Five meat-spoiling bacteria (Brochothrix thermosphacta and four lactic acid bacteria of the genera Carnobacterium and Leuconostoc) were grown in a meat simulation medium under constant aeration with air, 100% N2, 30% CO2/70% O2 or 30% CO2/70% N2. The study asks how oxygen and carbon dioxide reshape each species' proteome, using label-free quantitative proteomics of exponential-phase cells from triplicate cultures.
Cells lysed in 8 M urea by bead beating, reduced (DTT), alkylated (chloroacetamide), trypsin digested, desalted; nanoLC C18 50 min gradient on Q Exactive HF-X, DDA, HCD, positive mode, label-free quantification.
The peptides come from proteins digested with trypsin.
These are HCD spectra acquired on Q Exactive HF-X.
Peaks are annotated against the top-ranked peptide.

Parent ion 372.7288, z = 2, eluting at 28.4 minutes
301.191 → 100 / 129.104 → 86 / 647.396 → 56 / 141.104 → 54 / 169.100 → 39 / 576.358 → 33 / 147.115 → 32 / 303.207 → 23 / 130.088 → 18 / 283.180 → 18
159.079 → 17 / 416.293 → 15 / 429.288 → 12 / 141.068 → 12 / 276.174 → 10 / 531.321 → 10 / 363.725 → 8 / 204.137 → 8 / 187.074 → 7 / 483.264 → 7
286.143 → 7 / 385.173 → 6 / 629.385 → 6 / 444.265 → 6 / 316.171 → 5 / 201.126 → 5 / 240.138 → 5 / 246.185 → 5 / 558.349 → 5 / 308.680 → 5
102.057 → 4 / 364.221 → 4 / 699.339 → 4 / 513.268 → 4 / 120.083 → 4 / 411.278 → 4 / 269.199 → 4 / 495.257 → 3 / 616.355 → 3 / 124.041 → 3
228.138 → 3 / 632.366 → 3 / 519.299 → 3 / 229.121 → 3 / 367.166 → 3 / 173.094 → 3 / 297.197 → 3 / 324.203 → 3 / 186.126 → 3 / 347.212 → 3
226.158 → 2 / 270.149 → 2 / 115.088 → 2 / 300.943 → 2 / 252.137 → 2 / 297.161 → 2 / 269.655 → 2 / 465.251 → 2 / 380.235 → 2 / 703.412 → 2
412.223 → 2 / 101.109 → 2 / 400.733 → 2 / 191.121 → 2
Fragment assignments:
y1 +K: 147.115
y2 +G: 204.137
y3 +P: 301.191
y4 +K: 429.288
y5 +F: 576.358
y6 +A: 647.396
y6^2+: 324.203
b2 +PA: 169.100
b3 +F: 316.171
b4 +K: 444.265
y1-H2O: 129.104
y1-NH3: 130.088
y2-H2O: 186.126
y3-H2O: 283.180
y4-H2O: 411.278
a2: 141.104
p-H2O^2+: 363.725
int. KP: 226.158
int. FK: 276.174
int. AFK: 347.212
immonium K: 101.109
immonium F: 120.083
Putative peptide: PAFKPGK
Confidence: 0.99
Alternative assignments: none
PTMs: none
Explained intensity: 71%
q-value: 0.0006
Neutral mass: 743.443 Da
Cleavage: one end was not made by the enzyme
Order taken from the database: none